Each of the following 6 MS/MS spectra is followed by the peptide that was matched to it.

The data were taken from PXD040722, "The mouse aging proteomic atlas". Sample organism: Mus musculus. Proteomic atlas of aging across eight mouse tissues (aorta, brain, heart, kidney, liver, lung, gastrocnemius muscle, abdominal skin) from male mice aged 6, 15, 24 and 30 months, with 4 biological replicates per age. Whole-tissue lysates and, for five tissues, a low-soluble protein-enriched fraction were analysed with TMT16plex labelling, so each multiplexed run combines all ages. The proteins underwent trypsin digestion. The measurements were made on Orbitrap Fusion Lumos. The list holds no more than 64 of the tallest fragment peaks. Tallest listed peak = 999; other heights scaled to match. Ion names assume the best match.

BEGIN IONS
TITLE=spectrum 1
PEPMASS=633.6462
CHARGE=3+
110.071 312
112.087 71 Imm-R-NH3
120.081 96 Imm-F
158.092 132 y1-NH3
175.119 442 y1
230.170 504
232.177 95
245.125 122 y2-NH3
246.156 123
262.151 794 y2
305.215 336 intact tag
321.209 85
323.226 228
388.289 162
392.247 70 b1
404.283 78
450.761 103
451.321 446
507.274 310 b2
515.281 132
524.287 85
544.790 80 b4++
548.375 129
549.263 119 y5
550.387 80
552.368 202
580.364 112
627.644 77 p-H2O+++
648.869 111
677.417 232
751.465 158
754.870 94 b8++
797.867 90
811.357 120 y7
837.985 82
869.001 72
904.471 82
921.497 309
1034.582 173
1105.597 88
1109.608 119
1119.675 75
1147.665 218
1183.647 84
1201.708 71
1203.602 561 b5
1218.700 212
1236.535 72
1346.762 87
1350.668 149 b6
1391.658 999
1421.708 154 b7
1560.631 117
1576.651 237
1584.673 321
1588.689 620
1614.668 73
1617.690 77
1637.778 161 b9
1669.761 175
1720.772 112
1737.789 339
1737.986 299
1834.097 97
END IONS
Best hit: [+304.2071]-SDC[+45.9877]K[+304.2071]DFASESR, probability 0.90
Neutral mass: 1897.917 Da

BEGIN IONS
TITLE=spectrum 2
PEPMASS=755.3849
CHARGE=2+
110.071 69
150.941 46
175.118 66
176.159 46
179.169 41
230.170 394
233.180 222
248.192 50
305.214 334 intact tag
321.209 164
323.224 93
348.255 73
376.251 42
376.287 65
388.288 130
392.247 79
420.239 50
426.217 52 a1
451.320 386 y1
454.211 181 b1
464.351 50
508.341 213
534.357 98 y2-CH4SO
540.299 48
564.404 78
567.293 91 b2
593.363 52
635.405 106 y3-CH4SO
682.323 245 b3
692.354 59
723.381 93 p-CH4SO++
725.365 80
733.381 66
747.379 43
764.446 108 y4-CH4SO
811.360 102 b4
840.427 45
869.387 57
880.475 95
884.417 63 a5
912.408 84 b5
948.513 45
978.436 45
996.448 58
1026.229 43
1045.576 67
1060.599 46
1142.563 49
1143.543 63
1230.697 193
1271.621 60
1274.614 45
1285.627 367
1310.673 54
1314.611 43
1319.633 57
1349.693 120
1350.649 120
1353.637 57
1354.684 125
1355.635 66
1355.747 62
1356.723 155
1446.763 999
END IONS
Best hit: [+304.2071]-C[+45.9877]IDETM[+15.9949]K[+304.2071], probability 0.90
Neutral mass: 1508.755 Da

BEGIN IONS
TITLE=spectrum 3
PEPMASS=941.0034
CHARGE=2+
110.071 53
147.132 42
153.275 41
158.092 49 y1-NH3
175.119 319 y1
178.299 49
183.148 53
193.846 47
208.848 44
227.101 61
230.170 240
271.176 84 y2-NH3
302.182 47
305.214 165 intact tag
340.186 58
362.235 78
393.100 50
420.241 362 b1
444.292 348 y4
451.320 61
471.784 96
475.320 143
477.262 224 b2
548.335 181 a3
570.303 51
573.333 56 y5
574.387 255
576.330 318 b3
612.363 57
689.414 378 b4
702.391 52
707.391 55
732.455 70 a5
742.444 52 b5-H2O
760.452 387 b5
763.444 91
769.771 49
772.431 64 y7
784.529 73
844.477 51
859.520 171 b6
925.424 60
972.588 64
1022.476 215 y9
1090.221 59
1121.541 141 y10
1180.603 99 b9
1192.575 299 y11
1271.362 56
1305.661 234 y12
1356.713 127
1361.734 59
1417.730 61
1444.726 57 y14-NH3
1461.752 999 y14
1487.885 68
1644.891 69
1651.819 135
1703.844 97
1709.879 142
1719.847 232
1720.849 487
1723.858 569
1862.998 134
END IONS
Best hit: [+304.2071]-DGVLAVTC[+45.9877]AQEGVIR, probability 0.90
Neutral mass: 1879.992 Da

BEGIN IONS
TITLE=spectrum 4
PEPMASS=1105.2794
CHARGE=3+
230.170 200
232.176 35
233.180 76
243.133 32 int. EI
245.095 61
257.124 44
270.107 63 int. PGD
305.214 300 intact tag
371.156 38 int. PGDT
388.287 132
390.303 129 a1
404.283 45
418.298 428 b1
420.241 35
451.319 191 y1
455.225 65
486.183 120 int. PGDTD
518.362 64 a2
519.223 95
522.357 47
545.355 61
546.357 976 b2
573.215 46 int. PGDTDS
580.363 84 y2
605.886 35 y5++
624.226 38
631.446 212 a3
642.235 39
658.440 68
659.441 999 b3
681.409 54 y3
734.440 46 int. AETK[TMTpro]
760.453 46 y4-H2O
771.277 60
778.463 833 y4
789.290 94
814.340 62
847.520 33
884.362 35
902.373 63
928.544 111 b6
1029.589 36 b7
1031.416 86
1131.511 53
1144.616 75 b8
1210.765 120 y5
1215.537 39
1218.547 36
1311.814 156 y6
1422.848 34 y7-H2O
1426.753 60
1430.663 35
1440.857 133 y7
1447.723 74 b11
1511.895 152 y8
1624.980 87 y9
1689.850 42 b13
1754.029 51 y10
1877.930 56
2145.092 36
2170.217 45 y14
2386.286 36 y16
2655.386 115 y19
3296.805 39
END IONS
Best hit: [TMTpro]-LQIPGDTDSSEIELAETK[TMTpro]PTEK[TMTpro], probability 0.99
Calculated mass: 3312.8122 Da
Error: +1.3 ppm
Bond coverage: 17 of 21
Neutral mass: 3312.816 Da

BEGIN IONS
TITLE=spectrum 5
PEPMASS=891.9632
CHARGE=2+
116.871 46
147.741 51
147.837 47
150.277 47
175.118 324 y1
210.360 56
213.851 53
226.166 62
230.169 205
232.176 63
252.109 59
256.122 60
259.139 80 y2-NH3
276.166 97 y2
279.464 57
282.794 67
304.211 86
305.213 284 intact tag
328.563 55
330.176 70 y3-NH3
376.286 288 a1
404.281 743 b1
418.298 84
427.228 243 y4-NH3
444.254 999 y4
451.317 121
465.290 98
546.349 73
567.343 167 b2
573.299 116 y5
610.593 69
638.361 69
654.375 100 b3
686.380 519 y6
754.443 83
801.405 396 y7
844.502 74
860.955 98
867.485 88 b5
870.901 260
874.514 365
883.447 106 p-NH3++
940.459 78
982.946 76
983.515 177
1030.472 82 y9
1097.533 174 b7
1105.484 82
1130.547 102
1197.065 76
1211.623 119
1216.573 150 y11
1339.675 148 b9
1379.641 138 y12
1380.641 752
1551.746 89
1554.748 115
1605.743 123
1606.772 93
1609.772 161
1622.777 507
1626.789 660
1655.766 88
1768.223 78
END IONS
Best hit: [TMTpro]-VYSVNDDLEPATR, probability 0.99
Calculated mass: 1781.9120 Da
Error: -0.1 ppm
Bond coverage: 11 of 12
Neutral mass: 1781.912 Da

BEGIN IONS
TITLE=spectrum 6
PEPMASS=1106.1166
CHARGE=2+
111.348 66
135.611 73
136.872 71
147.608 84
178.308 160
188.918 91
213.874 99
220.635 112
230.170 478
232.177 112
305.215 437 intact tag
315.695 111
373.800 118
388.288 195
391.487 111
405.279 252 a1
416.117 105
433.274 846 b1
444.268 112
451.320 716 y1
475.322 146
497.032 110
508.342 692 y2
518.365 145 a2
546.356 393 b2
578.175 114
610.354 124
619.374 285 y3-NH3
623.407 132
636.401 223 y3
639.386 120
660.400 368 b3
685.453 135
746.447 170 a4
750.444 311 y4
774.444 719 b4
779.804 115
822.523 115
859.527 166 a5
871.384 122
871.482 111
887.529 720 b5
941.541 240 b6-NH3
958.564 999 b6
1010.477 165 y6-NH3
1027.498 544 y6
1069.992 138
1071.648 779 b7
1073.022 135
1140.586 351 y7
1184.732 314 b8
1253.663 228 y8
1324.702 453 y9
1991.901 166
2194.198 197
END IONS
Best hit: [+304.2071]-QLNNLALLC[+45.9877]QNQGK[+304.2071], probability 0.90
Neutral mass: 2210.219 Da